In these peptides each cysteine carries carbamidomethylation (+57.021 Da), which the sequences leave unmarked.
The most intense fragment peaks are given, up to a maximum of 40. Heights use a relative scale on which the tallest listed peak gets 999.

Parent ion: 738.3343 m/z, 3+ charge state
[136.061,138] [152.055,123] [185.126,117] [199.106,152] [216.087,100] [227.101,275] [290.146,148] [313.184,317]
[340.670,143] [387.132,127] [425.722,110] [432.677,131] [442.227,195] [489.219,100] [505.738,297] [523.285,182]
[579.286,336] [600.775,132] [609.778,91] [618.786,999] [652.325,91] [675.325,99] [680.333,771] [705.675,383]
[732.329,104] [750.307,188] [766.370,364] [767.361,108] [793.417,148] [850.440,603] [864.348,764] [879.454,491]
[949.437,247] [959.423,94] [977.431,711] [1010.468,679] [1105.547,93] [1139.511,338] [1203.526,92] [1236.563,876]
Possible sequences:
1. STR(+10.01)S(+79.97)VENLPECGITHEQR(+10.01) - 0.55
2. S(+79.97)TR(+10.01)SVENLPECGITHEQR(+10.01) - 0.25
3. ST(+79.97)R(+10.01)SVENLPECGITHEQR(+10.01) - 0.20
Organism: Homo sapiens
Marked peaks, assuming the first:
185.13 y1
199.11 int. PE-CO
227.10 int. PE
290.15 y4(2+)
313.18 y2
340.67 y5(2+)
387.13 int. PEC
425.72 y7(2+)
432.68 b7(2+)
442.23 y3
489.22 b8(2+)
505.74 y8(2+)
523.29 b5-H3PO4
579.29 y4
609.78 y10-H2O(2+)
618.79 y10(2+)
652.33 b6-H3PO4
675.33 y11(2+)
680.33 y5
705.68 precursor-H3PO4(3+)
750.31 b6
766.37 b7-H3PO4
767.36 b7-H3PO4+i
793.42 y6
850.44 y7
864.35 b7
879.45 b8-H3PO4
949.44 a8
959.42 b8-H2O
977.43 b8
1010.47 y8
1105.55 b10-H3PO4
1139.51 y9
1203.53 b10
1236.56 y10

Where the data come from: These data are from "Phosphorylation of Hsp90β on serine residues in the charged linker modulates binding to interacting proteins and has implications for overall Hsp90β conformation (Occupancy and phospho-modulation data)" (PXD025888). Sample: Homo sapiens. Spectra were acquired on Orbitrap Fusion.